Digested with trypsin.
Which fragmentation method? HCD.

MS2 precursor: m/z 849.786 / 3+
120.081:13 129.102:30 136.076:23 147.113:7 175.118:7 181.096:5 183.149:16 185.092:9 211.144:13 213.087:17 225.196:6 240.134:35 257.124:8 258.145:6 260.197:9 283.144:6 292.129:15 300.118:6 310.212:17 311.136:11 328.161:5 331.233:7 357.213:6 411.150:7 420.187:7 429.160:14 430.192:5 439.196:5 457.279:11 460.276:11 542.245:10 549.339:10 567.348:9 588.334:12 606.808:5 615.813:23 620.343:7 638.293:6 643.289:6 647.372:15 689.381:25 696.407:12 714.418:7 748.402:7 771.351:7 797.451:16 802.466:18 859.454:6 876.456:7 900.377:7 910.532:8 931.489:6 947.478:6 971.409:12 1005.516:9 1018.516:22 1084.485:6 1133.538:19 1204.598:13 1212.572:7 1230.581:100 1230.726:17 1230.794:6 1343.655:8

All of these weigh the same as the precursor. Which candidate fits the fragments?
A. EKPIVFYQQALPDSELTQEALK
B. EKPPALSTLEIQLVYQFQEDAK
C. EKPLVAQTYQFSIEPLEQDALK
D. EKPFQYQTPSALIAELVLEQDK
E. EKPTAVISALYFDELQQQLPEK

A: EKPIVFYQQALPDSELTQEALK. For the b and y ions, the match counts are 11 for A, 2 for B, 5 for C, 2 for D and 2 for E.

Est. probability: 99%
Fragment assignments: 147.11: y(1); 260.20: y(2); 331.23: y(3); 460.28: y(4); 588.33: y(5); 689.38: y(6); 802.47: y(7); 615.81: y(11)(2+); 258.15: b(2); 567.35: b(5); 714.42: b(6); 129.10: y(1)-H2O; 606.81: y(11)-H2O(2+); 240.13: b(2)-H2O; 549.34: b(5)-H2O; 696.41: b(6)-H2O; 300.12: int. PDS; 310.21: int. PIV; 328.16: int. QQA; 420.19: int. YQQ; 429.16: int. PDSE; 430.19: int. TQEA; 439.20: int. FYQ; 457.28: int. PIVF; 542.25: int. PDSEL; 620.34: int. PIVFY; 643.29: int. PDSELT; 748.40: int. PIVFYQ; 120.08: Imm-F; 136.08: Imm-Y